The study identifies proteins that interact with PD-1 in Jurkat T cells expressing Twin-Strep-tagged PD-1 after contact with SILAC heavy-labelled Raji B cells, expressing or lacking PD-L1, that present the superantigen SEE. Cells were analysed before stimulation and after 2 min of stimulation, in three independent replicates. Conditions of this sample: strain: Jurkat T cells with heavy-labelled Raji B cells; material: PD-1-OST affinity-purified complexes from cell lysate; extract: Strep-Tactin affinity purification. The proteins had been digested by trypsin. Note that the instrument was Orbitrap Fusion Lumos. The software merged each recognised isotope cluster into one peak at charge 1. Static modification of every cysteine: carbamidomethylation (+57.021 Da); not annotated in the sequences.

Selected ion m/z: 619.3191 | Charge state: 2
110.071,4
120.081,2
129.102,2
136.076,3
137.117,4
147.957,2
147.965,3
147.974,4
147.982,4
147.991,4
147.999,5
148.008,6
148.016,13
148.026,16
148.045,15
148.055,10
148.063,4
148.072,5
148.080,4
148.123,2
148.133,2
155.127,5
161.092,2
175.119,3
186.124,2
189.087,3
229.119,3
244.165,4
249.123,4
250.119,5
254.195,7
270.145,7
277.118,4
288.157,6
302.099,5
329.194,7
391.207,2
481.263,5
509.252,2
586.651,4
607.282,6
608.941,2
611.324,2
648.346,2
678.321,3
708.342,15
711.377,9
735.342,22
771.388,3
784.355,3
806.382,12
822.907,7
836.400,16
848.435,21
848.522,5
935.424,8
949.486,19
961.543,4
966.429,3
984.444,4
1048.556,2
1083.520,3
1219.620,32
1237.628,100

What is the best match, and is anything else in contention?
#1 EFLHAQEEVK[+8.0142]: 0.99

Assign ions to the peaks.
imm(H) (110.071), imm(F) (120.081), y1-H2O (137.117), y1 (155.127), a2 (249.123), y2 (254.195), b2 (277.118), y8 2+ (481.263), b4-H2O (509.252), b6-H2O (708.342), y6 (711.377), y7 (848.435), b8-H2O (966.429), b8 (984.444), b9 (1083.520), parent (1237.628)

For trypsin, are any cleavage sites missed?
The peptide contains none.

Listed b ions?
b2, b8 and b9.

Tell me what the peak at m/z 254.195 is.
The identity of the m/z 254.195 peak is y2: the last 2 residues (VK), charge 1+.